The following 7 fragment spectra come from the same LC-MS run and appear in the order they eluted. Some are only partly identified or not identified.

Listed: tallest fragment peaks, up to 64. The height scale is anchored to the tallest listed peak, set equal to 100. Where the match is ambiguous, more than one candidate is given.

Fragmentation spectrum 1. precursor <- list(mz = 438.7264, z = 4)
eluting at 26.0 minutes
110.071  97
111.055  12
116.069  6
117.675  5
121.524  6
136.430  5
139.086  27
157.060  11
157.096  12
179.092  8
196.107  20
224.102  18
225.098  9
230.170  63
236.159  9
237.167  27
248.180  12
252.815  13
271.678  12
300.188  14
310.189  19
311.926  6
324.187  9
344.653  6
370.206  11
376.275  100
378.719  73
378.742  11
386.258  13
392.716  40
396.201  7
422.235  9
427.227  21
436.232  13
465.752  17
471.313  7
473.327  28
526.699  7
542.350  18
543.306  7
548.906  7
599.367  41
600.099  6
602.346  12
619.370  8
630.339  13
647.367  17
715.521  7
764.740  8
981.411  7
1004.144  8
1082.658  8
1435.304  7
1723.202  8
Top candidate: [+229.1629]-RSSSHSSPGS[+79.9663]PK[+229.1629] [confident]
Elemental formula: C64[13C]8H121N20[15N]2O26P; Bond coverage: 5 of 11
Matched peaks:
110.071  97 [H immonium]
111.055  12 [none]
116.069  6 [none]
117.675  5 [none]
121.524  6 [none]
136.430  5 [none]
139.086  27 [none]
157.060  11 [none]
157.096  12 [none]
179.092  8 [none]
196.107  20 [none]
224.102  18 [none]
225.098  9 [int SH]
230.170  63 [tag ion]
236.159  9 [none]
237.167  27 [y2²⁺]
248.180  12 [none]
252.815  13 [none]
271.678  12 [y3-H3PO4²⁺]
300.188  14 [y4-H3PO4²⁺]
310.189  19 [none]
311.926  6 [none]
324.187  9 [b4²⁺]
344.653  6 [none]
370.206  11 [none]
376.275  100 [y1]
378.719  73 [none]
378.742  11 [none]
386.258  13 [none]
392.716  40 [b5²⁺]
396.201  7 [none]
422.235  9 [none]
427.227  21 [b6-H2O²⁺]
436.232  13 [b6²⁺]
465.752  17 [none]
471.313  7 [none]
473.327  28 [y2]
526.699  7 [none]
542.350  18 [y3-H3PO4]
543.306  7 [b3-NH3]
548.906  7 [none]
599.367  41 [y4-H3PO4]
600.099  6 [none]
602.346  12 [none]
619.370  8 [a4]
630.339  13 [b4-NH3]
647.367  17 [b4]
715.521  7 [none]
764.740  8 [none]
981.411  7 [none]
1004.144  8 [none]
1082.658  8 [none]
1435.304  7 [none]
1723.202  8 [none]

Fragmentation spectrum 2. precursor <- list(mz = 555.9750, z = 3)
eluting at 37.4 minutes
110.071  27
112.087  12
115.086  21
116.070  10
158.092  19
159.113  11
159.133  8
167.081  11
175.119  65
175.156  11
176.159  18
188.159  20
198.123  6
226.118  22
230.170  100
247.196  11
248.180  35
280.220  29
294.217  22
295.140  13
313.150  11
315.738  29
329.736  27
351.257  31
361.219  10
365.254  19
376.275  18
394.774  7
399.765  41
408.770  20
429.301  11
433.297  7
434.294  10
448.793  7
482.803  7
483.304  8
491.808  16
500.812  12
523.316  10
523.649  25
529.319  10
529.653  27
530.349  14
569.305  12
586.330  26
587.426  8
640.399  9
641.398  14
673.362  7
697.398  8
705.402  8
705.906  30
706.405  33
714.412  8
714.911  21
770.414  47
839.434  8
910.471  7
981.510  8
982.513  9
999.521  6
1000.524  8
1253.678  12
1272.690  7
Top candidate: [+229.1629]-K[+229.1629]AAS[+79.9663]PSPQSVR [confident]
Elemental formula: C63[13C]8H123N18[15N]2O23P; Bond coverage: 8 of 10
Matched peaks:
110.071  27 [none]
112.087  12 [R-NH3 immonium]
115.086  21 [none]
116.070  10 [none]
158.092  19 [y1-NH3]
159.113  11 [none]
159.133  8 [none]
167.081  11 [none]
175.119  65 [y1]
175.156  11 [none]
176.159  18 [none]
188.159  20 [none]
198.123  6 [none]
226.118  22 [none]
230.170  100 [tag ion]
247.196  11 [none]
248.180  35 [none]
280.220  29 [none]
294.217  22 [b1²⁺]
295.140  13 [int SPQ-H2O]
313.150  11 [int SPQ]
315.738  29 [none]
329.736  27 [b2²⁺]
351.257  31 [none]
361.219  10 [y3]
365.254  19 [b3²⁺]
376.275  18 [none]
394.774  7 [none]
399.765  41 [b4-H3PO4²⁺]
408.770  20 [none]
429.301  11 [none]
433.297  7 [none]
434.294  10 [none]
448.793  7 [none]
482.803  7 [none]
483.304  8 [none]
491.808  16 [b6-H3PO4²⁺]
500.812  12 [none]
523.316  10 [p-H3PO4³⁺]
523.649  25 [none]
529.319  10 [none]
529.653  27 [none]
530.349  14 [none]
569.305  12 [y5-NH3]
586.330  26 [y5]
587.426  8 [b1]
640.399  9 [none]
641.398  14 [none]
673.362  7 [y6]
697.398  8 [none]
705.402  8 [none]
705.906  30 [none]
706.405  33 [none]
714.412  8 [none]
714.911  21 [none]
770.414  47 [y7]
839.434  8 [y8-H3PO4]
910.471  7 [y9-H3PO4]
981.510  8 [y10-H3PO4]
982.513  9 [y10-H3PO4 iso1]
999.521  6 [none]
1000.524  8 [none]
1253.678  12 [none]
1272.690  7 [none]

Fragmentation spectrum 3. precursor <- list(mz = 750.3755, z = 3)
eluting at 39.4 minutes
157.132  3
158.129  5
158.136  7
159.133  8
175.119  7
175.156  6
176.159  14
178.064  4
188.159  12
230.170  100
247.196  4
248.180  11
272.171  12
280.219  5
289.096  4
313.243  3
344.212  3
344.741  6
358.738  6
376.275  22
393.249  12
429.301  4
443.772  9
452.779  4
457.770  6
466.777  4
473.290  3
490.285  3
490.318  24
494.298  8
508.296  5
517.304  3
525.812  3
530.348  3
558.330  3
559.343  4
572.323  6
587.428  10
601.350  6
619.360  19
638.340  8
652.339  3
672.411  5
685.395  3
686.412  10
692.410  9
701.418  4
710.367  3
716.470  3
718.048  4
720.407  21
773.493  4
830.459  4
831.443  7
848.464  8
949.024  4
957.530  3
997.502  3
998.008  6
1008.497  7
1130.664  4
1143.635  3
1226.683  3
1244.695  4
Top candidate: [+229.1629]-K[+229.1629]ES[+79.9663]ETQC[+57.0215]QTENK[+229.1629] [fairly confident]
Elemental formula: C81[13C]12H157N21[15N]3O35PS; Bond coverage: 8 of 11
Matched peaks:
157.132  3 [none]
158.129  5 [none]
158.136  7 [none]
159.133  8 [none]
175.119  7 [none]
175.156  6 [none]
176.159  14 [none]
178.064  4 [none]
188.159  12 [none]
230.170  100 [tag ion]
247.196  4 [none]
248.180  11 [none]
272.171  12 [none]
280.219  5 [none]
289.096  4 [none]
313.243  3 [none]
344.212  3 [none]
344.741  6 [none]
358.738  6 [b2²⁺]
376.275  22 [y1]
393.249  12 [b3-H3PO4²⁺]
429.301  4 [none]
443.772  9 [none]
452.779  4 [none]
457.770  6 [b4-H3PO4²⁺]
466.777  4 [none]
473.290  3 [y2-NH3]
490.285  3 [none]
490.318  24 [y2]
494.298  8 [none]
508.296  5 [b5-H3PO4²⁺]
517.304  3 [none]
525.812  3 [none]
530.348  3 [none]
558.330  3 [none]
559.343  4 [none]
572.323  6 [b6-H3PO4²⁺]
587.428  10 [b1]
601.350  6 [y3-H2O]
619.360  19 [y3]
638.340  8 [none]
652.339  3 [b7-H3PO4²⁺]
672.411  5 [none]
685.395  3 [none]
686.412  10 [none]
692.410  9 [none]
701.418  4 [none]
710.367  3 [none]
716.470  3 [b2]
718.048  4 [none]
720.407  21 [y4]
773.493  4 [none]
830.459  4 [y5-H2O]
831.443  7 [y5-NH3]
848.464  8 [y5]
949.024  4 [none]
957.530  3 [none]
997.502  3 [none]
998.008  6 [none]
1008.497  7 [y6]
1130.664  4 [none]
1143.635  3 [b6-H3PO4]
1226.683  3 [none]
1244.695  4 [none]

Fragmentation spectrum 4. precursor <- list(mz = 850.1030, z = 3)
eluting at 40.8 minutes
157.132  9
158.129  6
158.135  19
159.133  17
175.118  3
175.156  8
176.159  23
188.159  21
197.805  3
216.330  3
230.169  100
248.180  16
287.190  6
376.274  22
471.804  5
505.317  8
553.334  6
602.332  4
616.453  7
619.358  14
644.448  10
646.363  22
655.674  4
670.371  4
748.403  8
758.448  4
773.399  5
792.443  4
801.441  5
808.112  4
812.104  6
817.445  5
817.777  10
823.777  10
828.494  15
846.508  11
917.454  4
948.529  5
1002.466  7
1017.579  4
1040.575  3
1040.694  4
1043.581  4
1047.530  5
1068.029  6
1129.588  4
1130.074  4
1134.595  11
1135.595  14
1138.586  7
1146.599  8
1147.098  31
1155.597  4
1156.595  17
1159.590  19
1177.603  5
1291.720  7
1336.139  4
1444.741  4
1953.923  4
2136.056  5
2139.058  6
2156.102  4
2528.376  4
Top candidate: [+229.1629]-GK[+229.1629]SDS[+79.9663]EDGEK[+229.1629]ENEK[+229.1629] [fairly confident]; else [+229.1629]-GK[+229.1629]S[+79.9663]DSEDGEK[+229.1629]ENEK[+229.1629] [doubtful]
Elemental formula: C92[13C]16H179N22[15N]4O41P; Bond coverage: 9 of 13; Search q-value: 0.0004
Matched peaks (first sequence):
157.132  9 [none]
158.129  6 [none]
158.135  19 [none]
159.133  17 [none]
175.118  3 [none]
175.156  8 [none]
176.159  23 [none]
188.159  21 [none]
197.805  3 [none]
216.330  3 [none]
230.169  100 [tag ion]
248.180  16 [none]
287.190  6 [b1]
376.274  22 [y1]
471.804  5 [none]
505.317  8 [y2]
553.334  6 [y5²⁺]
602.332  4 [y3-NH3]
616.453  7 [a2]
619.358  14 [y3]
644.448  10 [b2]
646.363  22 [y7²⁺]
655.674  4 [none]
670.371  4 [none]
748.403  8 [y4]
758.448  4 [none]
773.399  5 [none]
792.443  4 [none]
801.441  5 [none]
808.112  4 [none]
812.104  6 [none]
817.445  5 [p-H3PO4³⁺]
817.777  10 [p-H3PO4³⁺ iso1]
823.777  10 [none]
828.494  15 [b4-H2O]
846.508  11 [b4]
917.454  4 [none]
948.529  5 [none]
1002.466  7 [none]
1017.579  4 [none]
1040.575  3 [none]
1040.694  4 [none]
1043.581  4 [none]
1047.530  5 [none]
1068.029  6 [none]
1129.588  4 [none]
1130.074  4 [none]
1134.595  11 [none]
1135.595  14 [none]
1138.586  7 [none]
1146.599  8 [none]
1147.098  31 [none]
1155.597  4 [none]
1156.595  17 [none]
1159.590  19 [b7-H3PO4]
1177.603  5 [none]
1291.720  7 [y7]
1336.139  4 [none]
1444.741  4 [none]
1953.923  4 [none]
2136.056  5 [none]
2139.058  6 [none]
2156.102  4 [none]
2528.376  4 [none]

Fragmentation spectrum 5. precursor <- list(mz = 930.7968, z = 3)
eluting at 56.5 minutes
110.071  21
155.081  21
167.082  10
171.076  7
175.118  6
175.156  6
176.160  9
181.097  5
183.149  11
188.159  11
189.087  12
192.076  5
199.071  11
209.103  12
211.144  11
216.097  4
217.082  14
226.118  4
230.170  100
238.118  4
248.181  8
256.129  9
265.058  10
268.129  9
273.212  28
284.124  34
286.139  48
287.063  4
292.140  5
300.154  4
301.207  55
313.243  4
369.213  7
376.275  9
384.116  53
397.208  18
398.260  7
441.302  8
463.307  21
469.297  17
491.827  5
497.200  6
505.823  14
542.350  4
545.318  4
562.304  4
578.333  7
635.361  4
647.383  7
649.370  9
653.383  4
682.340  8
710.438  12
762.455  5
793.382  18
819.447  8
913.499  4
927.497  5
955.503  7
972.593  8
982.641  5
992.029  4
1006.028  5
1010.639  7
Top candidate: [+229.1629]-APAPSK[+229.1629]PGESQESQGTPGELPS[+79.9663]T [leaning]; else [+229.1629]-APAPSK[+229.1629]PGESQESQGTPGELPST[+79.9663] [doubtful]
Matched peaks (first sequence):
110.071  21 [none]
155.081  21 [none]
167.082  10 [none]
171.076  7 [none]
175.118  6 [none]
175.156  6 [none]
176.160  9 [none]
181.097  5 [none]
183.149  11 [none]
188.159  11 [none]
189.087  12 [y2-H3PO4]
192.076  5 [none]
199.071  11 [none]
209.103  12 [none]
211.144  11 [none]
216.097  4 [none]
217.082  14 [none]
226.118  4 [none]
230.170  100 [tag ion]
238.118  4 [int APS-H2O]
248.181  8 [none]
256.129  9 [int APS]
265.058  10 [none]
268.129  9 [none]
273.212  28 [a1]
284.124  34 [int PGE]
286.139  48 [y3-H3PO4]
287.063  4 [y2]
292.140  5 [none]
300.154  4 [int GEL]
301.207  55 [b1]
313.243  4 [none]
369.213  7 [none]
376.275  9 [none]
384.116  53 [y3]
397.208  18 [int PGEL]
398.260  7 [b2]
441.302  8 [a3]
463.307  21 [none]
469.297  17 [b3]
491.827  5 [none]
497.200  6 [y4]
505.823  14 [b6²⁺]
542.350  4 [int PSK[+229.1629]]
545.318  4 [none]
562.304  4 [none]
578.333  7 [none]
635.361  4 [none]
647.383  7 [b9²⁺]
649.370  9 [none]
653.383  4 [b5]
682.340  8 [y7-H3PO4]
710.438  12 [int PAPSK[+229.1629]]
762.455  5 [none]
793.382  18 [none]
819.447  8 [b12²⁺]
913.499  4 [none]
927.497  5 [none]
955.503  7 [b15²⁺]
972.593  8 [none]
982.641  5 [a6]
992.029  4 [none]
1006.028  5 [b16²⁺]
1010.639  7 [b6]

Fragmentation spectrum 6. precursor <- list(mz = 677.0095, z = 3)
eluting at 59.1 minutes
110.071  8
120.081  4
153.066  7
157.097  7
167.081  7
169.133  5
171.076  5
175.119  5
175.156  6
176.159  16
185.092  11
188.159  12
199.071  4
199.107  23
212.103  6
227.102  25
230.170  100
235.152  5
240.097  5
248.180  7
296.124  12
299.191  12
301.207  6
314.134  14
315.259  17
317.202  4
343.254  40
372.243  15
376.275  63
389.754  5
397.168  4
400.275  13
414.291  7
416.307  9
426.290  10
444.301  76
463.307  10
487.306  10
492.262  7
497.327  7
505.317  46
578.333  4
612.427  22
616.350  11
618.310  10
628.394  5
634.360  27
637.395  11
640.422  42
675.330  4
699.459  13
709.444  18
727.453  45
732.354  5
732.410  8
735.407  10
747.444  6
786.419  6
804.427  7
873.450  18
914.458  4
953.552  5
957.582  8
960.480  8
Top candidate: [+229.1629]-LTPVSPESSS[+79.9663]TEEK[+229.1629] [tentative]; else [+229.1629]-LTPVSPES[+79.9663]SSTEEK[+229.1629] [doubtful]; else [+229.1629]-LTPVSPESS[+79.9663]STEEK[+229.1629] [doubtful]
Matched peaks (first sequence):
110.071  8 [none]
120.081  4 [none]
153.066  7 [none]
157.097  7 [int SP-CO]
167.081  7 [int SP-H2O]
169.133  5 [none]
171.076  5 [none]
175.119  5 [none]
175.156  6 [none]
176.159  16 [none]
185.092  11 [int SP]
188.159  12 [none]
199.071  4 [none]
199.107  23 [int TP]
212.103  6 [none]
227.102  25 [int PE]
230.170  100 [tag ion]
235.152  5 [none]
240.097  5 [none]
248.180  7 [none]
296.124  12 [int SPE-H2O]
299.191  12 [none]
301.207  6 [none]
314.134  14 [int SPE]
315.259  17 [a1]
317.202  4 [none]
343.254  40 [b1]
372.243  15 [none]
376.275  63 [y1]
389.754  5 [none]
397.168  4 [none]
400.275  13 [none]
414.291  7 [none]
416.307  9 [a2]
426.290  10 [b2-H2O]
444.301  76 [b2]
463.307  10 [none]
487.306  10 [y2-H2O]
492.262  7 [none]
497.327  7 [none]
505.317  46 [y2]
578.333  4 [none]
612.427  22 [a4]
616.350  11 [y3-H2O]
618.310  10 [none]
628.394  5 [none]
634.360  27 [y3]
637.395  11 [none]
640.422  42 [b4]
675.330  4 [none]
699.459  13 [a5]
709.444  18 [b5-H2O]
727.453  45 [b5]
732.354  5 [none]
732.410  8 [none]
735.407  10 [y4]
747.444  6 [none]
786.419  6 [none]
804.427  7 [y5-H3PO4]
873.450  18 [none]
914.458  4 [none]
953.552  5 [b7]
957.582  8 [none]
960.480  8 [none]

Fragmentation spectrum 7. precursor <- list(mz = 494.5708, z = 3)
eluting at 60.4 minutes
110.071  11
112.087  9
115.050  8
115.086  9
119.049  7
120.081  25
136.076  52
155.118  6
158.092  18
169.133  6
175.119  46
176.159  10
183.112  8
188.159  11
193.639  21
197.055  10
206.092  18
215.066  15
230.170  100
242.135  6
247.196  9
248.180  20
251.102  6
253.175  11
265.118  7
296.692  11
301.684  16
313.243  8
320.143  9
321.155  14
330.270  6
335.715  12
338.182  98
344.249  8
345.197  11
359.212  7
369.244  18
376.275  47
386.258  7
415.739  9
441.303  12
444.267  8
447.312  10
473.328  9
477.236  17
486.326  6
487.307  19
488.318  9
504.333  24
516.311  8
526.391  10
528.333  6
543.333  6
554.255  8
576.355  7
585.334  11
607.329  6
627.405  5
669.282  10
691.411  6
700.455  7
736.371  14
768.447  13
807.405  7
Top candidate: [+229.1629]-RFS[+79.9663]LDTDYR [confident]
Elemental formula: C59[13C]4H98N16[15N]O22P; Bond coverage: 5 of 8; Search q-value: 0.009
Matched peaks:
110.071  11 [none]
112.087  9 [R-NH3 immonium]
115.050  8 [none]
115.086  9 [none]
119.049  7 [none]
120.081  25 [F immonium]
136.076  52 [Y immonium]
155.118  6 [none]
158.092  18 [y1-NH3]
169.133  6 [none]
175.119  46 [y1]
176.159  10 [none]
183.112  8 [none]
188.159  11 [none]
193.639  21 [b1²⁺]
197.055  10 [none]
206.092  18 [none]
215.066  15 [none]
230.170  100 [tag ion]
242.135  6 [none]
247.196  9 [none]
248.180  20 [none]
251.102  6 [none]
253.175  11 [none]
265.118  7 [none]
296.692  11 [none]
301.684  16 [b3-H3PO4²⁺]
313.243  8 [none]
320.143  9 [none]
321.155  14 [y2-NH3]
330.270  6 [none]
335.715  12 [none]
338.182  98 [y2]
344.249  8 [none]
345.197  11 [none]
359.212  7 [none]
369.244  18 [none]
376.275  47 [none]
386.258  7 [none]
415.739  9 [b5-H3PO4²⁺]
441.303  12 [none]
444.267  8 [none]
447.312  10 [none]
473.328  9 [none]
477.236  17 [none]
486.326  6 [none]
487.307  19 [none]
488.318  9 [none]
504.333  24 [none]
516.311  8 [b2-NH3]
526.391  10 [none]
528.333  6 [none]
543.333  6 [none]
554.255  8 [y4]
576.355  7 [none]
585.334  11 [none]
607.329  6 [none]
627.405  5 [none]
669.282  10 [y5]
691.411  6 [none]
700.455  7 [none]
736.371  14 [none]
768.447  13 [none]
807.405  7 [none]

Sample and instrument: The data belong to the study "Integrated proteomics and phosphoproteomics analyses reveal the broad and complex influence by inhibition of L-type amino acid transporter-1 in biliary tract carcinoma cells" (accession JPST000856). Organism: Homo sapiens. Recorded for this sample: strain: KKU-100; material: biliary tract cancer cells; extract: IMAC phosphopeptide enrichment. Digested with trypsin. Measurements were performed with Q Exactive as the instrument.